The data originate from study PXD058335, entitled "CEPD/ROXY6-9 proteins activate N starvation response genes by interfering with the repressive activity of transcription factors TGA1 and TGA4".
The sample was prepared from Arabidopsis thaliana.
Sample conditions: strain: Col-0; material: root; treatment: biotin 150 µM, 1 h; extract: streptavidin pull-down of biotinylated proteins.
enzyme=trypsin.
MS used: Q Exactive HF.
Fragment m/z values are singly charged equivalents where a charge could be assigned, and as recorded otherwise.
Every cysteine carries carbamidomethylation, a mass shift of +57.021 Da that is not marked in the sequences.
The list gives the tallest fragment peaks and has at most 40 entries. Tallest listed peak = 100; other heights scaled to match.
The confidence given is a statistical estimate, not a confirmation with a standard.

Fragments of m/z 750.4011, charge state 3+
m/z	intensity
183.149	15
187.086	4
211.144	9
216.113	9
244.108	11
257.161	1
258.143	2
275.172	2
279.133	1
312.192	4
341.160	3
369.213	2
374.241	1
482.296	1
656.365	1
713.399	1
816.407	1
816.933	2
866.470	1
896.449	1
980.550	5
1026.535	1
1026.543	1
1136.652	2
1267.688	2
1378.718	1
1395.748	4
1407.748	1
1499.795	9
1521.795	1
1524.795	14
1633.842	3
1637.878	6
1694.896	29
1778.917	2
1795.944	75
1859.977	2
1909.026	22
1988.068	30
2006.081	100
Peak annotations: y2 at 275.172; y3 at 374.241; y6 at 656.365; y7 at 713.399; y10 at 980.550; y11 at 1136.652; y12 at 1267.688; y13 at 1395.748; y14 at 1524.795; y15 at 1637.878; y16 at 1694.896; y17 at 1795.944; y18 at 1909.026; y19 at 2006.081; b2 at 244.108; b3 at 341.160; y2-H2O at 257.161; y2-NH3 at 258.143; y9-NH3 at 866.470; y13-NH3 at 1378.718; y17-NH3 at 1778.917; y19-H2O at 1988.068; a2 at 216.113; internal PL-CO at 183.149; internal PL at 211.144; internal PLT at 312.192; internal PLTG at 369.213; internal PLTGI at 482.296
Top candidate: GWPLTGIEQMRPGLGGPQVQK
Chance of being right: 99%
Mods: none
Bonds covered: 14 of 20
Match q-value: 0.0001
Measured neutral mass: 2248.181 Da
Order not shown by the fragments: G1-W2, P12-L14, G16-Q18, Q20-K21